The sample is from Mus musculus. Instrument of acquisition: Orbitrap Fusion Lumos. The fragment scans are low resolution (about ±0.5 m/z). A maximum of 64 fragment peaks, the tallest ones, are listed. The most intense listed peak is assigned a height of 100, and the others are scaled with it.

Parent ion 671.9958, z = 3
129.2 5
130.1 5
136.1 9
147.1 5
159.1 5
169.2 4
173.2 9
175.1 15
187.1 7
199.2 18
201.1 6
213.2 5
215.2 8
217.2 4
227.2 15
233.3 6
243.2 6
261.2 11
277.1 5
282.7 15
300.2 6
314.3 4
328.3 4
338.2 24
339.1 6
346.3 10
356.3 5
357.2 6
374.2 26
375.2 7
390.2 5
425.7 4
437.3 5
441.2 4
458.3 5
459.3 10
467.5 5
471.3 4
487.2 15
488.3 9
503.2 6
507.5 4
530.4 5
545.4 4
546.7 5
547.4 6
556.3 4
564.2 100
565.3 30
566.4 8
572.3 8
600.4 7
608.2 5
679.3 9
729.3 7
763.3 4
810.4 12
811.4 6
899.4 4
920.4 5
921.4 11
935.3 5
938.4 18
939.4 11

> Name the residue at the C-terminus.
Arginine (R)

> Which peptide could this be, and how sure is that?
#1 LLM[+15.9949]LIEM[+15.9949]SLQMDPEYR, high

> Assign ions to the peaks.
y1	175.1
y2	338.2
y4	564.2
y4(2+)	282.7
y5	679.3
y6	810.4
y7	938.4
b2	227.2
b3	374.2
b4	487.2
b5	600.4
b6	729.3
y7-NH3	921.4
a2	199.2
a3	346.3
a4	459.3
imm Y	136.1
b3+i	375.2
y4+i	565.3
y6+i	811.4
y7+i	939.4

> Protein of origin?
Vesicle-fusing ATPase (Nsf, P46460), residues 710 to 725.

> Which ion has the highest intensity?
The identity of the m/z 564.2 peak is y4: the last 4 residues (PEYR), charge 1+.

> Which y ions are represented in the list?
y1, y2, y4, y5, y6 and y7.

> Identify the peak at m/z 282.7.
At m/z 282.7: y4(2+), corresponding to the last 4 residues (PEYR), charge 2+.